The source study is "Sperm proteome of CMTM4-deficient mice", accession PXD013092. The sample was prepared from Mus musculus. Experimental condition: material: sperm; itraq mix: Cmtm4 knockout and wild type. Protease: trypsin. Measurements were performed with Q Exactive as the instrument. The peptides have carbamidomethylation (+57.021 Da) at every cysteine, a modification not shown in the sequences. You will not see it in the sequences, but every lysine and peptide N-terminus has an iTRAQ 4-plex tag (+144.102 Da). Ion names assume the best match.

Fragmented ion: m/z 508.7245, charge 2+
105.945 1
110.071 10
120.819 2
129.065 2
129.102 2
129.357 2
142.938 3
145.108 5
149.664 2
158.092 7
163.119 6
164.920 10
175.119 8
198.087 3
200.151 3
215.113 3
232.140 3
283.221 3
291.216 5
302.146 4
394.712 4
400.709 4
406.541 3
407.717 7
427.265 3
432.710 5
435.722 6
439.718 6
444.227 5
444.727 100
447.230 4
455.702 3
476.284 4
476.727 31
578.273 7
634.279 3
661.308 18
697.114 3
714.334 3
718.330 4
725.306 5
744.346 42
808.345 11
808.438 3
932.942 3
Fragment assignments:
175.12,y1
232.14,y2
447.23,y4
578.27,y5
725.31,y6
158.09,y1-NH3
215.11,y2-NH3
302.15,y3-NH3
661.31,y6-CH4SO
634.28,b4-CH4SO
476.73,precursor-CH4SO 2+
145.11,whole tag
Putative IDs:
* M(ox)M(ox)MQSGR, 85%
* M(ox)MM(ox)QSGR, 5%
The doubt is over which residue is modified.
Precursor error: -2.6 ppm; Backbone bonds with an ion: 5 of 6; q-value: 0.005; Measured neutral mass: 1015.434 Da; Residues the ladder does not order: Q4-S5